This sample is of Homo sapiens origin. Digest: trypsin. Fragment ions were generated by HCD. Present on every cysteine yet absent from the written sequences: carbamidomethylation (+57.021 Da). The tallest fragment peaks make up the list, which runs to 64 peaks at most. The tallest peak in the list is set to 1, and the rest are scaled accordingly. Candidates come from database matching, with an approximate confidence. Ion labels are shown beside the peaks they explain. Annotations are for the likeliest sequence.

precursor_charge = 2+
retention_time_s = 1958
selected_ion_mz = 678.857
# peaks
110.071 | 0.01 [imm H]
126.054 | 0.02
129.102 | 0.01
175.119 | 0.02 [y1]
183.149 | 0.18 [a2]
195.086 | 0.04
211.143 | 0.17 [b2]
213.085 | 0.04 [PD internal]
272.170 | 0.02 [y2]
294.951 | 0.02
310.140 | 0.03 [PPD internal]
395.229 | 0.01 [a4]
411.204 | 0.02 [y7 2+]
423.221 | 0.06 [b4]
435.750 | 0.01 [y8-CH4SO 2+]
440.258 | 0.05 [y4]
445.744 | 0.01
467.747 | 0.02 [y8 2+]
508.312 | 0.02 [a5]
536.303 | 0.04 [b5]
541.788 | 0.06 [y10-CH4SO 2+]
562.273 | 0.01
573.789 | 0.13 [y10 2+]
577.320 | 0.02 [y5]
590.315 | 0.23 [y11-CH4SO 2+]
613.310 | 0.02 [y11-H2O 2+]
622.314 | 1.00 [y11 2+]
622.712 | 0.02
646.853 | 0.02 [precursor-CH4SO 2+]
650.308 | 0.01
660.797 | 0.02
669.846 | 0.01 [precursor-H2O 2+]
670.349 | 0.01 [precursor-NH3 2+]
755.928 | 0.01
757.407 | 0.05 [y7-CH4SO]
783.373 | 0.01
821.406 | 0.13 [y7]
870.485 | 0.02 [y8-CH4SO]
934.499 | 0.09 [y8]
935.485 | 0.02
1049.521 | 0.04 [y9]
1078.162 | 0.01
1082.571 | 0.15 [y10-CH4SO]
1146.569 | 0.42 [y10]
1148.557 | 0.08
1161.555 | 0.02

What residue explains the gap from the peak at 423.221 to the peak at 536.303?
Here the gap is 113.082, a match for leucine or isoleucine (L/I) with its residue mass of 113.084.

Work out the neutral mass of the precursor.
1355.699 Da. Working: subtract the proton mass 1.00728 from the m/z, then multiply by 2.

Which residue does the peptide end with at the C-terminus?
The residue is arginine (R).

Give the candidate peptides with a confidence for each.
IPPDLPM(ox)HPAPR
Probability: 99%

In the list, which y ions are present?
y1, y2, y4, y5, y7, y8, y9, y10 and y11.